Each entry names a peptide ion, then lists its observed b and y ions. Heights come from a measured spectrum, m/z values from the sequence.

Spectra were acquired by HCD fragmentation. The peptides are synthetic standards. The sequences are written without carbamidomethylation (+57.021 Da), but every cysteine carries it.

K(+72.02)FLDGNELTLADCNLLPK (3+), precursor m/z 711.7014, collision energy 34
pic 147.113 intensité 20.5 (y1);
pic 244.166 intensité 100.0 (y2);
pic 348.192 intensité 30.0 (b2);
pic 357.250 intensité 22.3 (y3);
pic 438.709 intensité 6.7 (b7++);
pic 461.276 intensité 25.6 (b3);
pic 470.334 intensité 3.5 (y4);
pic 545.774 intensité 11.1 (b9++);
pic 572.805 intensité 2.1 (y10++);
pic 576.303 intensité 18.5 (b4);
pic 584.377 intensité 3.5 (y5);
pic 633.324 intensité 5.0 (b5);
pic 747.367 intensité 17.5 (b6);
pic 876.410 intensité 47.9 (b7);
pic 989.494 intensité 6.6 (b8);
pic 1090.542 intensité 6.0 (b9);
pic 1203.626 intensité 1.7 (b10);
pic 1389.690 intensité 1.5 (b12)

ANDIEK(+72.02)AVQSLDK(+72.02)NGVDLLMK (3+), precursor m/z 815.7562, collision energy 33
pic 147.113 intensité 31.2 (y1);
pic 186.087 intensité 23.7 (b2);
pic 278.153 intensité 46.4 (y2);
pic 301.114 intensité 73.6 (b3);
pic 372.182 intensité 9.1 (b6++);
pic 391.237 intensité 30.1 (y3);
pic 407.701 intensité 4.1 (b7++);
pic 414.198 intensité 14.6 (b4);
pic 457.235 intensité 6.5 (b8++);
pic 504.321 intensité 28.1 (y4);
pic 543.241 intensité 12.0 (b5);
pic 545.302 intensité 3.5 (y9++);
pic 619.348 intensité 36.2 (y5);
pic 718.417 intensité 11.9 (y6);
pic 743.357 intensité 25.4 (b6);
pic 775.438 intensité 65.6 (y7);
pic 814.394 intensité 100.0 (b7);
pic 889.481 intensité 71.2 (y8);
pic 913.463 intensité 20.7 (b8);
pic 1041.521 intensité 9.6 (b9);
pic 1089.597 intensité 41.2 (y9);
pic 1128.553 intensité 7.5 (b10);
pic 1187.612 intensité 14.0 (y20++);
pic 1204.624 intensité 65.0 (y10);
pic 1317.708 intensité 13.0 (y11);
pic 1404.740 intensité 32.9 (y12);
pic 1532.799 intensité 8.7 (y13);
pic 1631.867 intensité 3.8 (y14);
pic 1702.904 intensité 2.4 (y15)

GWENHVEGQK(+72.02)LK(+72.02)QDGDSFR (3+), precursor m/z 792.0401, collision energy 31
pic 175.119 intensité 36.2 (y1);
pic 244.108 intensité 14.9 (b2);
pic 322.187 intensité 9.4 (y2);
pic 373.151 intensité 2.9 (b3);
pic 409.219 intensité 44.4 (y3);
pic 412.680 intensité 3.8 (y7++);
pic 487.194 intensité 0.9 (b4);
pic 512.738 intensité 31.5 (y8++);
pic 519.225 intensité 1.3 (b9++);
pic 524.246 intensité 5.3 (y4);
pic 569.280 intensité 2.2 (y9++);
pic 581.268 intensité 57.2 (y5);
pic 619.283 intensité 22.8 (b10++);
pic 624.253 intensité 8.4 (b5);
pic 669.338 intensité 3.2 (y10++);
pic 696.295 intensité 55.7 (y6);
pic 723.321 intensité 21.4 (b6);
pic 733.368 intensité 1.3 (y11++);
pic 775.884 intensité 1.3 (b12++);
pic 824.353 intensité 100.0 (y7);
pic 852.363 intensité 26.6 (b7);
pic 909.385 intensité 10.3 (b8);
pic 944.463 intensité 0.4 (y15++);
pic 1024.469 intensité 80.6 (y8);
pic 1037.443 intensité 30.5 (b9);
pic 1137.553 intensité 29.6 (y9);
pic 1237.560 intensité 23.6 (b10);
pic 1337.670 intensité 4.8 (y10);
pic 1350.644 intensité 24.2 (b11);
pic 1550.760 intensité 0.8 (b12)

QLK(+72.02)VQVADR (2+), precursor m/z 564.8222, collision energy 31
pic 175.119 intensité 100.0 (y1);
pic 242.150 intensité 6.7 (b2);
pic 290.146 intensité 10.8 (y2);
pic 361.183 intensité 15.2 (y3);
pic 442.266 intensité 11.5 (b3);
pic 444.251 intensité 5.5 (y7++);
pic 460.251 intensité 24.0 (y4);
pic 500.793 intensité 5.8 (y8++);
pic 541.334 intensité 3.4 (b4);
pic 588.310 intensité 35.5 (y5);
pic 687.378 intensité 55.0 (y6);
pic 887.495 intensité 28.8 (y7);
pic 954.525 intensité 1.6 (b8);
pic 1000.579 intensité 5.9 (y8)

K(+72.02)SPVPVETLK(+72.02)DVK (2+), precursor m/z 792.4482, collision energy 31
pic 147.113 intensité 11.9 (y1);
pic 246.181 intensité 5.9 (y2);
pic 288.155 intensité 44.6 (b2);
pic 361.208 intensité 9.1 (y3);
pic 385.208 intensité 19.2 (b3);
pic 388.232 intensité 0.7 (y6++);
pic 484.277 intensité 21.8 (b4);
pic 502.287 intensité 0.7 (y8++);
pic 550.814 intensité 28.7 (y9++);
pic 561.324 intensité 5.7 (y4);
pic 612.348 intensité 1.3 (b10++);
pic 648.874 intensité 0.7 (y11++);
pic 674.408 intensité 7.3 (y5);
pic 680.398 intensité 0.3 (b6);
pic 809.440 intensité 0.6 (b7);
pic 904.499 intensité 15.4 (y7);
pic 910.488 intensité 1.6 (b8);
pic 1003.567 intensité 2.2 (y8);
pic 1100.620 intensité 100.0 (y9);
pic 1199.688 intensité 2.6 (y10);
pic 1223.688 intensité 3.0 (b10);
pic 1296.741 intensité 22.9 (y11);
pic 1383.773 intensité 1.8 (y12)

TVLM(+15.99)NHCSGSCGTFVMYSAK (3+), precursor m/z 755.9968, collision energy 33
pic 147.113 intensité 13.3 (y1);
pic 201.123 intensité 100.0 (b2);
pic 218.150 intensité 5.2 (y2);
pic 305.182 intensité 4.8 (y3);
pic 314.207 intensité 3.8 (b3);
pic 698.354 intensité 3.5 (y6);
pic 845.423 intensité 2.3 (y7)

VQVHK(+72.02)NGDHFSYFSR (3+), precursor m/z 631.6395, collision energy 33
pic 175.119 intensité 66.7 (y1);
pic 228.134 intensité 79.0 (b2);
pic 262.151 intensité 5.2 (y2);
pic 327.203 intensité 9.8 (b3);
pic 409.219 intensité 11.6 (y3);
pic 464.262 intensité 8.6 (b4);
pic 472.225 intensité 25.2 (y7++);
pic 544.268 intensité 15.2 (b9++);
pic 558.249 intensité 4.4 (y9++);
pic 572.283 intensité 23.0 (y4);
pic 615.270 intensité 15.4 (y10++);
pic 617.802 intensité 6.3 (b10++);
pic 659.315 intensité 89.6 (y5);
pic 661.318 intensité 10.4 (b11++);
pic 664.378 intensité 9.6 (b5);
pic 715.328 intensité 48.5 (y11++);
pic 783.858 intensité 100.0 (y12++);
pic 806.383 intensité 80.0 (y6);
pic 833.392 intensité 39.7 (y13++);
pic 835.442 intensité 42.5 (b7);
pic 943.442 intensité 38.8 (y7);
pic 950.469 intensité 24.6 (b8);
pic 1058.469 intensité 5.6 (y8);
pic 1115.490 intensité 19.5 (y9);
pic 1229.533 intensité 43.1 (y10);
pic 1429.650 intensité 25.9 (y11)

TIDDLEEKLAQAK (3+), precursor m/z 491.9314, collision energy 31
pic 147.113 intensité 54.0 (y1);
pic 209.126 intensité 3.8 (y4++);
pic 215.139 intensité 27.8 (b2);
pic 218.150 intensité 29.2 (y2);
pic 329.716 intensité 1.3 (y6++);
pic 346.208 intensité 14.4 (y3);
pic 417.246 intensité 21.8 (y4);
pic 445.193 intensité 4.7 (b4);
pic 458.759 intensité 0.7 (y8++);
pic 515.301 intensité 21.6 (y9++);
pic 572.814 intensité 12.3 (y10++);
pic 630.328 intensité 100.0 (y11++);
pic 658.425 intensité 8.2 (y6);
pic 664.341 intensité 2.4 (b12++);
pic 686.870 intensité 11.2 (y12++);
pic 787.467 intensité 10.6 (y7);
pic 916.510 intensité 17.6 (y8);
pic 1029.594 intensité 3.0 (y9);
pic 1144.621 intensité 0.6 (y10);
pic 1259.648 intensité 1.4 (y11)

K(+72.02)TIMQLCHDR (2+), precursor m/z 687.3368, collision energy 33
pic 175.119 intensité 68.3 (y1);
pic 290.146 intensité 26.0 (y2);
pic 302.171 intensité 100.0 (b2);
pic 415.255 intensité 81.7 (b3);
pic 427.205 intensité 38.6 (y3);
pic 546.296 intensité 12.3 (b4);
pic 674.354 intensité 10.0 (b5)

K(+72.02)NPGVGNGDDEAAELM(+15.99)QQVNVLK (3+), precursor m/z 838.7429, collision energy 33
pic 147.113 intensité 60.2 (y1);
pic 260.197 intensité 73.1 (y2);
pic 315.166 intensité 100.0 (b2);
pic 359.265 intensité 25.3 (y3);
pic 412.219 intensité 6.4 (b3);
pic 456.215 intensité 2.7 (b9++);
pic 469.241 intensité 19.7 (b4);
pic 473.308 intensité 67.2 (y4);
pic 488.268 intensité 14.3 (y8++);
pic 513.728 intensité 6.4 (b10++);
pic 544.810 intensité 9.3 (y9++);
pic 568.309 intensité 69.9 (b5);
pic 572.377 intensité 45.6 (y5);
pic 578.249 intensité 18.1 (b11++);
pic 613.768 intensité 9.5 (b12++);
pic 625.330 intensité 7.5 (b6);
pic 700.435 intensité 31.8 (y6);
pic 739.373 intensité 17.4 (b7);
pic 796.395 intensité 4.8 (b8);
pic 828.494 intensité 50.5 (y7);
pic 911.422 intensité 9.5 (b9);
pic 971.926 intensité 5.7 (b18++);
pic 975.529 intensité 63.1 (y8);
pic 1026.449 intensité 20.3 (b10);
pic 1088.613 intensité 38.9 (y9);
pic 1100.531 intensité 11.4 (y21++);
pic 1155.491 intensité 30.2 (b11);
pic 1217.656 intensité 37.8 (y10);
pic 1226.528 intensité 28.0 (b12);
pic 1288.693 intensité 25.5 (y11);
pic 1297.566 intensité 13.1 (b13);
pic 1359.730 intensité 6.6 (y12);
pic 1426.608 intensité 14.7 (b14);
pic 1539.692 intensité 4.0 (b15)

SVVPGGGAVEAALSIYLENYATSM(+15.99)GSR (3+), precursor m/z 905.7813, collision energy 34
pic 175.119 intensité 95.4 (y1);
pic 187.108 intensité 100.0 (b2);
pic 286.176 intensité 16.2 (b3);
pic 553.240 intensité 24.1 (y5);
pic 654.288 intensité 28.7 (y6);
pic 725.325 intensité 41.1 (y7);
pic 888.388 intensité 27.4 (y8);
pic 1002.431 intensité 27.3 (y9);
pic 1131.474 intensité 24.1 (y10);
pic 1244.558 intensité 28.0 (y11)

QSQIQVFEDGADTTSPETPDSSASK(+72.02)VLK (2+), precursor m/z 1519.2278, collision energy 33
pic 216.098 intensité 17.6 (b2);
pic 344.156 intensité 41.5 (b3);
pic 359.265 intensité 26.6 (y3);
pic 457.241 intensité 27.5 (b4);
pic 646.413 intensité 25.3 (y5);
pic 891.515 intensité 34.5 (y8);
pic 1103.594 intensité 94.4 (y10);
pic 1430.737 intensité 100.0 (y13);
pic 1517.769 intensité 23.4 (y14)